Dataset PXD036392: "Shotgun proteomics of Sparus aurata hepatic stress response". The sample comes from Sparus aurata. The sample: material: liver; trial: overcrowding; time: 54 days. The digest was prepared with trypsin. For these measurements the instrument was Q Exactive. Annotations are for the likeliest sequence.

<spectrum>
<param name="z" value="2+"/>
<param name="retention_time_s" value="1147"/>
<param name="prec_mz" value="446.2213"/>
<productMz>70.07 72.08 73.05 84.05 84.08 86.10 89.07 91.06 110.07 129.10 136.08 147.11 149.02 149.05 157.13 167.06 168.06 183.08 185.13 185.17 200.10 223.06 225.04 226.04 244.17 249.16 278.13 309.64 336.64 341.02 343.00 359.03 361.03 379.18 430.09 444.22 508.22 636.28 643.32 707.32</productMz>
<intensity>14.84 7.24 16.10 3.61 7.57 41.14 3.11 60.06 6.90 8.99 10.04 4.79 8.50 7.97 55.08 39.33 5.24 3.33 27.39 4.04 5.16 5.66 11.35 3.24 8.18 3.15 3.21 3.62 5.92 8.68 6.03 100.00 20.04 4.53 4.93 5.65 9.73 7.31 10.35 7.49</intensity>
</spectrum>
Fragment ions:
y3: 379.18
y4: 508.22
y5: 636.28
y6: 707.32
b2: 185.13
y4-CH4SO: 444.22
y5-H2O²⁺: 309.64
y6-CH4SO: 643.32
a2: 157.13
imm E-H2O: 84.05
imm L/I: 86.10
Leading candidate: ALAQEM(ox)GR
Match confidence: confident
Modifications: oxidation on M6 | Chemical formula: C35H62N12O13S | Calculated mass: 890.4280 Da | Mass error: +0.1 ppm | Matched intensity: 31% | Cleavages seen: 4 of 7 | Observed mass: 890.428 Da | Residues whose order the peaks leave open: A1-L2, M6-R8